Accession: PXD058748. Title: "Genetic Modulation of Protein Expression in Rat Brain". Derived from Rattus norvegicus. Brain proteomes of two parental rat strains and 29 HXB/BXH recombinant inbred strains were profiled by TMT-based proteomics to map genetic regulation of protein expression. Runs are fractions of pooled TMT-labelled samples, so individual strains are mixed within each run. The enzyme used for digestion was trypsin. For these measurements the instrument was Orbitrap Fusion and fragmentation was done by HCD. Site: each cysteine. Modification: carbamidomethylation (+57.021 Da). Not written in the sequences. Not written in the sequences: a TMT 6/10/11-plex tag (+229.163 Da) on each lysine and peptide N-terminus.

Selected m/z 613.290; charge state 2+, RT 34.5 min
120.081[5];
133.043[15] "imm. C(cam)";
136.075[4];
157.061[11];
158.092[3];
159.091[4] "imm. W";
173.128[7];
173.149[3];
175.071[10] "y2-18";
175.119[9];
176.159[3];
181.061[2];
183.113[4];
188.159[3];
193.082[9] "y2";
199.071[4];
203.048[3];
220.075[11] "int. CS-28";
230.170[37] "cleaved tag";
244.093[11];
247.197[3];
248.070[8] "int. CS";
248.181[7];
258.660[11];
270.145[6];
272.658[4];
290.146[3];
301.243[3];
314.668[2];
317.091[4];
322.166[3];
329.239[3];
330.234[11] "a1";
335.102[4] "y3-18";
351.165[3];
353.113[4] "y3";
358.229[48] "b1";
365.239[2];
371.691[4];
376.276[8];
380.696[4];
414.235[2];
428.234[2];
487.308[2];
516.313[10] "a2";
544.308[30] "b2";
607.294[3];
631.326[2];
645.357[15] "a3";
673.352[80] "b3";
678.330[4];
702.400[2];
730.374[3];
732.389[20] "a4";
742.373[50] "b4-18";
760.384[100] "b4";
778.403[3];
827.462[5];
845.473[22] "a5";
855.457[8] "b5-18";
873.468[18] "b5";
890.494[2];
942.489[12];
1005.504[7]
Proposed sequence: QWESLCSS
Confidence in the match: 0.99
Calculated monoisotopic mass: 1224.5648 Da; Bond coverage: 6 of 7